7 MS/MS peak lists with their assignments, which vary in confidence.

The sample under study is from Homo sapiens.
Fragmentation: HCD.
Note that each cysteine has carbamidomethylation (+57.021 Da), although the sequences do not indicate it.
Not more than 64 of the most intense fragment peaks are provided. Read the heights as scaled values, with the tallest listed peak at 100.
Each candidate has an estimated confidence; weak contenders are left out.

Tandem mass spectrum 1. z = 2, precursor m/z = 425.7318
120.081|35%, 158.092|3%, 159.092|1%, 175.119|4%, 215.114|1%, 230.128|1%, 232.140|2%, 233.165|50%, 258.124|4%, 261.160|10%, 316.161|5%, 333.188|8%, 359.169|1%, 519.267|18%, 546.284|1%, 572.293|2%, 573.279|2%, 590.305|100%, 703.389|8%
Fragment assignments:
175.119	y(1) +R
232.140	y(2) +G
333.188	y(3) +T
519.267	y(4) +W
590.305	y(5) +A
703.389	y(6) +I
261.160	b(2) +FI
158.092	y(1)-NH3
215.114	y(2)-NH3
316.161	y(3)-NH3
572.293	y(5)-H2O
573.279	y(5)-NH3
233.165	a(2)
230.128	internal AW-CO
258.124	internal AW
359.169	internal AWT
120.081	F immonium
159.092	W immonium
Assignment: FIAWTGR (confident)

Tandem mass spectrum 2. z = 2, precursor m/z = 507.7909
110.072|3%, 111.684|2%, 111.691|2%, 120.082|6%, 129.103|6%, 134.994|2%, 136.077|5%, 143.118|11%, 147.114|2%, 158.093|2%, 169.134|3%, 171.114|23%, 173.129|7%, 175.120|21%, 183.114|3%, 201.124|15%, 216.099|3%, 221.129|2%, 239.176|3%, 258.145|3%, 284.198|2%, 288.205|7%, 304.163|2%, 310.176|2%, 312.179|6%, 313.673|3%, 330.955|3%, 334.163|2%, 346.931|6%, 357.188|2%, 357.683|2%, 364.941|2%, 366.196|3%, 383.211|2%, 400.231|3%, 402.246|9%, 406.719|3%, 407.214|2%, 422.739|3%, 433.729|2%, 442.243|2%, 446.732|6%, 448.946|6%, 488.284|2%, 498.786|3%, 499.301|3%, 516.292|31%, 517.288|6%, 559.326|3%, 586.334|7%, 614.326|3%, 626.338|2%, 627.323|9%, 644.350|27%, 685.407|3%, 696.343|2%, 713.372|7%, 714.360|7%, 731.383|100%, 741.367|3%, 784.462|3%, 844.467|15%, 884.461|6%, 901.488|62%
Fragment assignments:
175.120	y(1) +R
288.205	y(2) +L
402.246	y(3) +N
516.292	y(4) +N
644.350	y(5) +Q
731.383	y(6) +S
366.196	y(6)++
844.467	y(7) +L
422.739	y(7)++
901.488	y(8) +G
171.114	b(2) +IG
284.198	b(3) +L
158.093	y(1)-NH3
627.323	y(5)-NH3
713.372	y(6)-H2O
714.360	y(6)-NH3
357.188	y(6)-H2O++
357.683	y(6)-NH3++
884.461	y(8)-NH3
442.243	y(8)-H2O++
143.118	a(2)
498.786	p-H2O++
173.129	internal LS-CO
183.114	internal LS-H2O
201.124	internal LS
216.099	internal SQ
258.145	internal GLS
Assignment: IGLSQNNLR (confident)

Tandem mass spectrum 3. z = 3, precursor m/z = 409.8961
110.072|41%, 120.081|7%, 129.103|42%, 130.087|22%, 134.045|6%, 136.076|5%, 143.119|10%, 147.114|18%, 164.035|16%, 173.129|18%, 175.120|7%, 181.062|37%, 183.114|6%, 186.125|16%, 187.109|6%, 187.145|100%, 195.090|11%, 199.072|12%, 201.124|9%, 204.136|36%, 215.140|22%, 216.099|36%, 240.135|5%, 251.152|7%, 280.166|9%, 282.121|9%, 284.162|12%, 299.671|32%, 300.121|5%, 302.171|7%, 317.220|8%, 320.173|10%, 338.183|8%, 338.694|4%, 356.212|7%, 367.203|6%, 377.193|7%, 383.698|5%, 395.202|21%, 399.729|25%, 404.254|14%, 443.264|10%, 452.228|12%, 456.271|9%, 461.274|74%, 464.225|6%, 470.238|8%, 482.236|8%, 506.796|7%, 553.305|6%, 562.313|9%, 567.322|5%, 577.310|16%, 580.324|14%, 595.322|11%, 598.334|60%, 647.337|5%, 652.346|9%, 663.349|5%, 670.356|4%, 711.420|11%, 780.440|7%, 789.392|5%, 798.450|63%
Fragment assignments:
147.114	y(1) +K
204.136	y(2) +G
317.220	y(3) +L
404.254	y(4) +S
461.274	y(5) +G
598.334	y(6) +H
299.671	y(6)++
711.420	y(7) +L
356.212	y(7)++
798.450	y(8) +S
399.729	y(8)++
456.271	y(9)++ +L
506.796	y(10)++ +T
216.099	b(2) +SQ
129.103	y(1)-H2O
130.087	y(1)-NH3
186.125	y(2)-H2O
187.109	y(2)-NH3
443.264	y(5)-H2O
580.324	y(6)-H2O
780.440	y(8)-H2O
562.313	y(11)-NH3++
199.072	b(2)-NH3
300.121	b(3)-NH3
173.129	internal LS-CO
183.114	internal LS-H2O
187.145	internal TL-CO
195.090	internal HG
201.124	internal LS
215.140	internal TL
251.152	internal LH
282.121	internal HGS
284.162	internal TLS-H2O
302.171	internal TLS
320.173	internal SLH-H2O
338.183	internal SLH
110.072	H immonium
Assignment: SQTLSLHGSLGK (confident)

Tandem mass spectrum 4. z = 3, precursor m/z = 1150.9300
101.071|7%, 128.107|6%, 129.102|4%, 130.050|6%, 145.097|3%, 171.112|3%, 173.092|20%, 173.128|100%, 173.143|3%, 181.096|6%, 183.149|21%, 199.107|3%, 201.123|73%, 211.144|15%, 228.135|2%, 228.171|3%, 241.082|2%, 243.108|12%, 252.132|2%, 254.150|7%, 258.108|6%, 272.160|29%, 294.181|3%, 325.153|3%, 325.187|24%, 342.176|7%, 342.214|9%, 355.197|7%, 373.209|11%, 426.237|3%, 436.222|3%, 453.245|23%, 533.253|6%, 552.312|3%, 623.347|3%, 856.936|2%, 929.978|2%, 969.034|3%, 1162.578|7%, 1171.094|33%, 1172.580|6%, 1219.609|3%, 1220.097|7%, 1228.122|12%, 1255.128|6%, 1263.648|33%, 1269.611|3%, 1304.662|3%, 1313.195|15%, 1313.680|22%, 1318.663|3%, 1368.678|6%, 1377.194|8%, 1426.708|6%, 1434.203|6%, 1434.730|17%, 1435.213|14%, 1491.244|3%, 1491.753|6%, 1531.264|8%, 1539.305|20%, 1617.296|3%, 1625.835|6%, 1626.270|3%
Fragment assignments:
533.253	y(4)
929.978	y(16)++
1171.094	y(21)++
1228.122	y(22)++ +N
1263.648	y(23)++ +A
1313.195	y(24)++ +V
1377.194	y(25)++ +Q
1434.203	y(26)++ +N
1539.305	y(28)++ +PL
201.123	b(2) +TV
272.160	b(3) +A
373.209	b(4) +T
130.050	y(1)-H2O
258.108	y(2)-H2O
1162.578	y(21)-NH3++
1219.609	y(22)-NH3++
1255.128	y(23)-NH3++
1304.662	y(24)-NH3++
1368.678	y(25)-NH3++
254.150	b(3)-H2O
355.197	b(4)-H2O
173.128	a(2)
145.097	internal AT-CO
171.112	internal VA
173.092	internal AT
181.096	internal TP-H2O
183.149	internal PL-CO
199.107	internal TP
211.144	internal PL
228.135	internal LN
243.108	internal NQ
325.187	internal PLN
342.176	internal NQV
426.237	internal TPLN
453.245	internal PLNQ
552.312	internal PLNQV
623.347	internal PLNQVA
101.071	Q immonium
Assignment: TVATPLNQVANPNSAIFGGARPREEVVQKEQE via the M+1 peak (possible) or TVATPLN[Deamidated]QVANPNSAIFGGARPREEVVQKEQE (unlikely) or TVATPLNQ[Deamidated]VANPNSAIFGGARPREEVVQKEQE (unlikely)

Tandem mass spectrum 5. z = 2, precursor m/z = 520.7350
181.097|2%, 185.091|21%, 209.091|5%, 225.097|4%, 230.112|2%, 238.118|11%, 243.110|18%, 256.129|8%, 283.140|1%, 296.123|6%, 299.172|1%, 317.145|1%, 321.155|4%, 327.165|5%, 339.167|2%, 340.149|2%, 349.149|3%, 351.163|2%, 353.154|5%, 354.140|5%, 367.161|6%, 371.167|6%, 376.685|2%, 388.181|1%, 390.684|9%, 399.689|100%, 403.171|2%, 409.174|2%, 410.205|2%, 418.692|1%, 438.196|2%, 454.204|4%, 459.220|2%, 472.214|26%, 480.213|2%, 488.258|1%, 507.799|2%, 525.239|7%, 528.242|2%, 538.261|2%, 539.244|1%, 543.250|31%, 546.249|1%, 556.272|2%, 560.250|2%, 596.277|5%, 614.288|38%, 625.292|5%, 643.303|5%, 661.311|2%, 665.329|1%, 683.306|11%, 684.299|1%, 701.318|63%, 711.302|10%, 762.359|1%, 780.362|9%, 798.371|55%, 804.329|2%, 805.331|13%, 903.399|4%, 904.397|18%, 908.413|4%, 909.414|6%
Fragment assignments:
243.110	y(2) +SH
371.167	y(3) +Q
472.214	y(4) +T
543.250	y(5) +A
614.288	y(6) +A
701.318	y(7) +S
351.163	y(7)++
399.689	y(8)++ +P
340.149	b(3) +[Acetyl]-AEP
225.097	y(2)-H2O
353.154	y(3)-H2O
354.140	y(3)-NH3
454.204	y(4)-H2O
525.239	y(5)-H2O
596.277	y(6)-H2O
683.306	y(7)-H2O
684.299	y(7)-NH3
390.684	y(8)-H2O++
409.174	b(4)-H2O
185.091	internal PS
230.112	internal TQ
238.118	internal PSA-H2O
256.129	internal PSA
317.145	internal TQS
327.165	internal PSAA
388.181	internal ATQS
556.272	internal PSAATQ
Assignment: [Acetyl]-AEPSAATQSH (confident)

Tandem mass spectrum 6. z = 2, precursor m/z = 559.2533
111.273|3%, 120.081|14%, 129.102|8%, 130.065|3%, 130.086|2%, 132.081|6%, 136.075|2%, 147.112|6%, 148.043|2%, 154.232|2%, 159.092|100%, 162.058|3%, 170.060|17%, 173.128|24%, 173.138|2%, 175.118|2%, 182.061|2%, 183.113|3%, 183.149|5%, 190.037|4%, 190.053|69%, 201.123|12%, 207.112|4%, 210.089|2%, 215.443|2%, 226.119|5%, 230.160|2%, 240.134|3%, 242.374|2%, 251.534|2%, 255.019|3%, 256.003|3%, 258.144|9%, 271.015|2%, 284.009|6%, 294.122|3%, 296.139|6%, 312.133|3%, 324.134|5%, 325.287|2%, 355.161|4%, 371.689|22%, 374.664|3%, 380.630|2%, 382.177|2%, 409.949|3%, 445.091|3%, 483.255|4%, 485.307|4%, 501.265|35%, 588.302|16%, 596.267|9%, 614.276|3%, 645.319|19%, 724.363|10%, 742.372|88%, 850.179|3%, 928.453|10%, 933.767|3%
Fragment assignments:
147.112	y(1) +K
501.265	y(4) +PQE
588.302	y(5) +S
645.319	y(6) +G
742.372	y(7) +P
371.689	y(7)++
928.453	y(8) +W
190.053	b(1) +[Acetyl]-M[Oxidation]
129.102	y(1)-H2O
130.086	y(1)-NH3
258.144	y(2)-H2O
483.255	y(4)-H2O
724.363	y(7)-H2O
312.133	b(2)-CH4SO
162.058	a(1)
226.119	internal PQ
355.161	internal PQE
596.267	internal PGSPQE
159.092	W immonium
Assignment: [Acetyl]-M[Oxidation]WPGSPQEK (confident)

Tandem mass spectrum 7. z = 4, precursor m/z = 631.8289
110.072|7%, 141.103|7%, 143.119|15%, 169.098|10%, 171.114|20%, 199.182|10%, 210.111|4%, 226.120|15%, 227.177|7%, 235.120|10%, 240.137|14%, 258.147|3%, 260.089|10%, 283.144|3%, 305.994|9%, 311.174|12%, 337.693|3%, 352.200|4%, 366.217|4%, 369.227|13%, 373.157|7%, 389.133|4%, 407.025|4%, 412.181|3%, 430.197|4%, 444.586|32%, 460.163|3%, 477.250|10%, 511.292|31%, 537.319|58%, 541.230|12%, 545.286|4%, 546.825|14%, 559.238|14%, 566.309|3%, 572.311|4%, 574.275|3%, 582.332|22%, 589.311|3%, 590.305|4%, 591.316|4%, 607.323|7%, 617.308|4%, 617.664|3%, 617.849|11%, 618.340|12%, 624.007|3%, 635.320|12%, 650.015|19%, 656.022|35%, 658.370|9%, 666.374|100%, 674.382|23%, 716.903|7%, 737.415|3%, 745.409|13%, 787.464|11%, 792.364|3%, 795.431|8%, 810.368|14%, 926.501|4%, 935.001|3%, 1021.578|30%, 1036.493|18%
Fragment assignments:
369.227	y(3) +PPR
537.319	y(5) +PA
674.382	y(6) +H
337.693	y(6)++
787.464	y(7) +L
1021.578	y(9) +PH
511.292	y(9)++
582.332	y(11)++ +AA
617.849	y(12)++ +A
666.374	y(13)++ +P
444.586	y(13)+++
716.903	y(14)++ +T
745.409	y(15)++ +G
572.311	y(17)+++ +PQ
591.316	y(18)+++ +G
935.001	y(19)++ +P
656.022	y(20)+++ +P
171.114	b(2) +VA
258.147	b(3) +S
430.197	b(5) +GD
559.238	b(6) +E
810.368	b(9) +PPG
352.200	y(3)-NH3
240.137	b(3)-H2O
412.181	b(5)-H2O
541.230	b(6)-H2O
792.364	b(9)-H2O
143.119	a(2)
141.103	internal PA-CO
169.098	internal PA
226.120	internal PQ
235.120	internal PH
260.089	internal SGD
283.144	internal GPQ
311.174	internal PAAA
389.133	internal SGDE
477.250	internal PPGPQ
545.286	internal PAAAPH
110.072	H immonium
Assignment: VASGDEPPGPQGTPAAAPHLHPAPPR (confident)